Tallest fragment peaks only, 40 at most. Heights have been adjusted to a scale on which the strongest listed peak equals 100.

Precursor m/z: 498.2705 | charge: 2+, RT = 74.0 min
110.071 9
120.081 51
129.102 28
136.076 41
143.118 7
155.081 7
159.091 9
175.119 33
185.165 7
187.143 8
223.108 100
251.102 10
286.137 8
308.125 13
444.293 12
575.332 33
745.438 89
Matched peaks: 136.076: Y immonium, 175.119: y1, 223.108: a2, 251.102: b2, 308.125: b3, 444.293: y4, 575.332: y5, 745.438: y7
Top hit: SYGLMGLVR - confident
PTMs: none | Theoretical neutral mass: 994.5270 Da | Mass error: -0.5 ppm | Bonds covered: 5 of 8 | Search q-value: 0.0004 | Neutral mass: 994.526 Da | Stretches of unproven order: S1-Y2, G6-V8

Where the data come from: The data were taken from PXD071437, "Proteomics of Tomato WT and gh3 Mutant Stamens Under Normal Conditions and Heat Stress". The biological material was derived from Solanum lycopersicum. The sample: strain: Micro-Tom; material: stamens from 10 mm floral buds. Proteins were subjected to digestion with trypsin. The measurements were made on Q Exactive.